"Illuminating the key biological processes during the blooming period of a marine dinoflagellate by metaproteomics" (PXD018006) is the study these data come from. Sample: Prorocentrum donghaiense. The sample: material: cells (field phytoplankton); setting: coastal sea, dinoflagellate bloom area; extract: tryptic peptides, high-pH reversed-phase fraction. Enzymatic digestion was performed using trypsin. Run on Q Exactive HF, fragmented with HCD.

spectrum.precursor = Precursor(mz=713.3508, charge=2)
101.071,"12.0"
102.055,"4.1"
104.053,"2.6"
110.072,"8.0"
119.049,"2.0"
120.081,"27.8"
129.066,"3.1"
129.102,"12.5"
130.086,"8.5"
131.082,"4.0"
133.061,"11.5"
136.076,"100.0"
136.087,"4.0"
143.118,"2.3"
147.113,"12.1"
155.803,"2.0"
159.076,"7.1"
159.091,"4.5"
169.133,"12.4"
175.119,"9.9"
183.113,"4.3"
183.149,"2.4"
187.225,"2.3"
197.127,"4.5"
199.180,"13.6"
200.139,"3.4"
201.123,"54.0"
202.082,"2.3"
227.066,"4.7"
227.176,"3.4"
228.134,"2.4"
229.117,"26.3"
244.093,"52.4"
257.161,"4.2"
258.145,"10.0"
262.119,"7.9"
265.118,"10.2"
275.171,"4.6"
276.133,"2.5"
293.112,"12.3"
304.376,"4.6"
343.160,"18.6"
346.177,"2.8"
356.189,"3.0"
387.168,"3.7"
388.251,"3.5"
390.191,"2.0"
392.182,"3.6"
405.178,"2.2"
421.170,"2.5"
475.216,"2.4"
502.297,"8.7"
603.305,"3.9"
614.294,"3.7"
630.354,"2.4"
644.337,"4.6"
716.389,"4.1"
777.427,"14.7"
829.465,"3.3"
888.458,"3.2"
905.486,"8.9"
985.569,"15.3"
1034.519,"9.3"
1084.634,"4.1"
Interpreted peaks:
  101.071 Imm-Q
  102.055 Imm-E
  120.081 Imm-F
  129.102 y1-18
  130.086 y1-17
  136.076 Imm-Y
  147.113 y1
  200.139 internal-NL-28
  201.123 a2
  228.134 internal-NL
  229.117 b2
  257.161 y2-18
  258.145 y2-17
  265.118 internal-YE-28
  275.171 y2
  276.133 internal-QF
  293.112 internal-YE
  356.189 internal-QNL
  387.168 internal-EQF-18
  388.251 y3
  392.182 b3
  405.178 internal-EQF
  421.170 internal-YEQ
  502.297 y4
  630.354 y5
  777.427 y6
  888.458 y7-17
  905.486 y7
  1034.519 y8
Assignment: DLYEQFQNLQK [confident]
Mods: none; Molecular formula: C64H96N16O21; Explained intensity: 61%; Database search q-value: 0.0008; From protein: Signal recognition particle 54 kDa protein (PCOR1329_LOCUS38643, A0ABN9TFN8); Residues: 332-342